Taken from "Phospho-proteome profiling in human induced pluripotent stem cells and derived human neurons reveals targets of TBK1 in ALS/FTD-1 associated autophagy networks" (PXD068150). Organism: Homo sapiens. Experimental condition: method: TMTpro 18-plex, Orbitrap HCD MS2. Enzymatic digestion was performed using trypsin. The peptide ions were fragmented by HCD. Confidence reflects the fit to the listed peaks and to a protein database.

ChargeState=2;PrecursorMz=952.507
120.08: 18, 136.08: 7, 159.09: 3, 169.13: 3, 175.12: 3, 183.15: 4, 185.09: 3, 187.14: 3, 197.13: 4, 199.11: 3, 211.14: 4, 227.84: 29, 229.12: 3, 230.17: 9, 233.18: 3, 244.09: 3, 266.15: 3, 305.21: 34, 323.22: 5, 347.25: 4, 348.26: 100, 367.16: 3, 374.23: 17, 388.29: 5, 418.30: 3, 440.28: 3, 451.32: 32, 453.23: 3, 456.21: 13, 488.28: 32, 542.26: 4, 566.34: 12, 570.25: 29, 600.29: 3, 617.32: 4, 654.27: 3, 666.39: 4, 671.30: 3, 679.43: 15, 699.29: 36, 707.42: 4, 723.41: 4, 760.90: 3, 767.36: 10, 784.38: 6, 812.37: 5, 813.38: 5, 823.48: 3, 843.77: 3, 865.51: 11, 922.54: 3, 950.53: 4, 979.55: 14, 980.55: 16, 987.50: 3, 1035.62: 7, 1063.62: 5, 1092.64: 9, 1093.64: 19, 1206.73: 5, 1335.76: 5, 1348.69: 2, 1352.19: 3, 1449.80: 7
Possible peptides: {"[TMTpro]-C[Trioxidation]NEIINWLDK[TMTpro]": 0.90}
Modifications: a TMTpro tag on the N-terminus, trioxidation on C1 and a TMTpro tag on K10
Molecular formula: C71[13C]14H136N16[15N]4O26S
Bond coverage: 9 of 9
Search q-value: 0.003
From protein: Heat shock cognate 71 kDa protein (HSPA8, P11142)
Residues: 574-583
Organism: Homo sapiens
Measured neutral mass: 1902.999 Da
Residues whose order the peaks leave open: none
What each peak is: 159.09 (imm(W)), 305.21 (intact tag), 451.32 (y(1)), 456.21 (b(1)), 542.26 (a(2)), 566.34 (y(2)), 570.25 (b(2)), 671.30 (a(3)), 679.43 (y(3)), 699.29 (b(3)), 784.38 (a(4)), 812.37 (b(4)), 813.38 (b(4) 13C), 865.51 (y(4)), 979.55 (y(5)), 980.55 (y(5) 13C), 1092.64 (y(6))